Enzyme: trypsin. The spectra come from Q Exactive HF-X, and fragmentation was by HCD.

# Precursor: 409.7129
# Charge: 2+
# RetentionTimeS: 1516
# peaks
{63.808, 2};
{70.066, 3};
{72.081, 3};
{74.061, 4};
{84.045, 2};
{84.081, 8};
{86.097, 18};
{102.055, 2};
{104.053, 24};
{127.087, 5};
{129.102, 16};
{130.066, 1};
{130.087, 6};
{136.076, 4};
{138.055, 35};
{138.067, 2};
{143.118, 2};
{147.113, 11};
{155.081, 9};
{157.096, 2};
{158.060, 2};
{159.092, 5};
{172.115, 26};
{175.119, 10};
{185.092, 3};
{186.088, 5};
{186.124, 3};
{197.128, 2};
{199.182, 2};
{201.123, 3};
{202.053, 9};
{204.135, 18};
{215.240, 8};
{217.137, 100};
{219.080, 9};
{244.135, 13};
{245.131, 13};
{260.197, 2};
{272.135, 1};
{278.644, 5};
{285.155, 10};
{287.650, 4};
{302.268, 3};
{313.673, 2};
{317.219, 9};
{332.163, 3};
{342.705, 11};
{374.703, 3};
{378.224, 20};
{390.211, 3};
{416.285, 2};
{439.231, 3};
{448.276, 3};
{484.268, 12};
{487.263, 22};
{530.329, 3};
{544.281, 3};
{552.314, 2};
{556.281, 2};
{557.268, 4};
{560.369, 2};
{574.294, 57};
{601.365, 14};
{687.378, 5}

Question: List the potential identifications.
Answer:
1. MISPTNR [0.99]

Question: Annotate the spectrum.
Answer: 217.137 a2, 574.294 y5, 104.053 imm M, 487.263 y4, 86.097 imm L/I, 245.131 b2, 244.135 y4++, 175.119 y1, 687.378 y6, 278.644 y5-H2O++, 557.268 y5-NH3, 287.650 y5++, 74.061 imm T, 201.123 int IS, 390.211 y3, 70.066 imm P, 332.163 b3, 185.092 int SP, 556.281 y5-H2O, 157.096 int SP-CO, 272.135 y2-NH3

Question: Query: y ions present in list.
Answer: y1, y3, y4, y5 and y6.